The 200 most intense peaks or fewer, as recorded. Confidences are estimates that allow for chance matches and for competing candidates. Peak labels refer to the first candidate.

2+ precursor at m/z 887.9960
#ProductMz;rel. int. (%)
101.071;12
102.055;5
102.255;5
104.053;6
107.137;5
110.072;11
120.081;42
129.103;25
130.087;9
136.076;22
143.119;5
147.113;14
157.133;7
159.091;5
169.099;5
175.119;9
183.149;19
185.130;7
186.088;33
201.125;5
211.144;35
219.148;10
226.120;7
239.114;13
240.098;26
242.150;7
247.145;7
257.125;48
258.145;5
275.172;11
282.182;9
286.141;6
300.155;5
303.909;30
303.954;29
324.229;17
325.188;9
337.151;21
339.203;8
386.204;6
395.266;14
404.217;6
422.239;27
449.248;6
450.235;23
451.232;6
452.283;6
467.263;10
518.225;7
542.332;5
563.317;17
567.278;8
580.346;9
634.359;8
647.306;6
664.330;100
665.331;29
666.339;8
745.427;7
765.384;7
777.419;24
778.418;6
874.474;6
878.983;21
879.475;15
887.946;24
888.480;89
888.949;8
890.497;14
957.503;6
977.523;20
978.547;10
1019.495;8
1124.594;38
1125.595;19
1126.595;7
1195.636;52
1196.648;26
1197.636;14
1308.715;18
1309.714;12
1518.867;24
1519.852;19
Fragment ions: 101.07 a1, 102.06 Imm-E, 120.08 Imm-F, 129.10 y1-H2O, 130.09 y1-NH3, 136.08 Imm-Y, 147.11 y1, 157.13 int. IA-CO, 169.10 int. AP, 183.15 int. PL-CO, 185.13 int. IA, 186.09 b2, 201.13 int. SL, 211.14 int. PL, 226.12 int. GAP, 239.11 b3-H2O, 240.10 b3-NH3, 257.13 b3, 258.15 y2-NH3, 275.17 y2, 282.18 int. APL, 324.23 int. PLI, 337.15 b4-NH3, 339.20 int. GAPL, 386.20 y3-H2O, 395.27 int. APLI, 404.22 y3, 449.25 b5-H2O, 450.24 b5-NH3, 467.26 b5, 518.23 int. PYEQ, 542.33 int. PLIAF, 563.32 b6-NH3, 567.28 y4, 580.35 b6, 634.36 b7-NH3, 647.31 y5-NH3, 664.33 y5, 665.33 y5 isotope, 666.34 y5 2nd isotope, 777.42 y6, 778.42 y6 isotope, 878.98 precursor-H2O 2+, 890.50 y7, 977.52 y8, 1124.59 y9, 1125.60 y9 isotope, 1126.60 y9 2nd isotope, 1195.64 y10, 1196.65 y10 isotope, 1308.72 y11, 1309.71 y11 isotope, 1518.87 y13
Candidate: QGAPLIAFSLLPYEQK
Confidence: 0.99
PTMs: none | Chemical formula: C84H131N19O23 | Backbone bonds with an ion: 13 of 15 | Species: Mus musculus | Precursor neutral mass: 1773.977 Da | Order not fixed by the main ion series: Q1-G2, P4-L5

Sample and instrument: Sample origin: Mus musculus. The sample was digested using trypsin. Data were collected with HCD fragmentation on Q Exactive HF-X.